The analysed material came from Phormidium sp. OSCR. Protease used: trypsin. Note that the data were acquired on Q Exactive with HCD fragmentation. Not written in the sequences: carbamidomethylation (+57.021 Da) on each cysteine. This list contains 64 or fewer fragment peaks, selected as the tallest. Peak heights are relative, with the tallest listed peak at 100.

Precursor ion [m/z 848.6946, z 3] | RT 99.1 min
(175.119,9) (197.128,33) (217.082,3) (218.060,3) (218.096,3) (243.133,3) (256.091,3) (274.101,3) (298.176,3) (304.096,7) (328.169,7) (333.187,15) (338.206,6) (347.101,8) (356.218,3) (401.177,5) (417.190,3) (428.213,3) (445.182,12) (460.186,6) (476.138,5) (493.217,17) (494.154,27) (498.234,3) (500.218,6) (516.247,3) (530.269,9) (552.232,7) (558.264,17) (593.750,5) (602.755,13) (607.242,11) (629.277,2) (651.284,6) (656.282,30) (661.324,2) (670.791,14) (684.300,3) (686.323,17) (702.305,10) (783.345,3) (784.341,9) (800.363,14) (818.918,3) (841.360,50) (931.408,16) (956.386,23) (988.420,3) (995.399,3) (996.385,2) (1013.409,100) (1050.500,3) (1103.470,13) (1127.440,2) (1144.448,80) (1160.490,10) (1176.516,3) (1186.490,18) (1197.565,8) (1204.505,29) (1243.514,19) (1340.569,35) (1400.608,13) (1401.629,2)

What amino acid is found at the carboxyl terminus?
Arginine, written R.

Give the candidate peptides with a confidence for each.
YSGHIQNMGDTPVMGDGQYCGTR (0.99)

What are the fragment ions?
1013.41 -> y9 | 1144.45 -> y10 | 841.36 -> y7 | 1340.57 -> y12 | 197.13 -> internal PV | 656.28 -> y5 | 1204.51 -> b11 | 956.39 -> y8 | 1243.51 -> y11 | 1186.49 -> b11-18 | 686.32 -> b6 | 558.26 -> b5 | 493.22 -> y4 | 931.41 -> b8 | 333.19 -> y3 | 800.36 -> b7 | 670.79 -> y12(2+) | 602.76 -> b11(2+) | 445.18 -> b4 | 784.34 -> y6 | 530.27 -> a5 | 175.12 -> y1 | 304.10 -> internal MGD | 328.17 -> internal PVM | 552.23 -> b10(2+) | 500.22 -> internal PVMGD | 651.28 -> b12(2+) | 593.75 -> b11-18(2+) | 217.08 -> internal DT | 988.42 -> b9 | 783.35 -> b7-17 | 256.09 -> internal GDT-18 | 995.40 -> y9-18 | 298.18 -> internal TPV | 274.10 -> internal GDT | 1176.52 -> a11 | 417.19 -> a4 | 218.06 -> internal CG | 996.39 -> y9-17

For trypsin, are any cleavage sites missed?
Zero missed sites.

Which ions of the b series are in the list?
b4, b5, b6, b7, b8, b9, b10, b11 and b12.